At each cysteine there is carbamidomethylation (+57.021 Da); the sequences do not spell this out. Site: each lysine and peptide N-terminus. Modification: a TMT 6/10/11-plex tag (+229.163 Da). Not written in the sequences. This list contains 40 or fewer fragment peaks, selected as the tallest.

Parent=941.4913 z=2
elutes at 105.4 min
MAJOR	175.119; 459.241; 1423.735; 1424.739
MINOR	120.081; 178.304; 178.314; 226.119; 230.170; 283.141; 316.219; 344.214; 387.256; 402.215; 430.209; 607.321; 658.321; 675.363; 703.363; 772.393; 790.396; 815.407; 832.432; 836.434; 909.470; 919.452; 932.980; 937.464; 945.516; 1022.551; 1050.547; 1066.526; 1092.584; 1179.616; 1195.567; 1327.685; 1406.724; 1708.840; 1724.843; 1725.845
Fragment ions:
175.119: y1
607.321: y5
832.432: y7
945.516: y8
1092.584: y9
1179.616: y10
1423.735: y12
344.214: b1
459.241: b2
703.363: b4
790.396: b5
937.464: b6
1050.547: b7
815.407: y7-17
1406.724: y12-17
919.452: b6-18
316.219: a1
675.363: a4
909.470: a6
1022.551: a7
932.980: precursor-17^2
226.119: internal PQ
283.141: internal PQG
430.209: internal PQGF
658.321: internal PQGFLD
120.081: imm(F)
230.170: whole tag
1424.739: y12 isotope
Potential peptides:
#1 NDPFSFLPQGFLDR (0.99)
Chemical formula: C85[13C]4H129N20[15N]O24
Monoisotopic mass: 1880.9624 Da
Explained intensity: 85%
Bonds covered: 8 of 13
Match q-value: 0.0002

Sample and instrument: The sample analysed here came from Arabidopsis thaliana. Enzyme used for proteolysis: trypsin. Peptides were fragmented with HCD and the spectra were recorded on Orbitrap Fusion Lumos.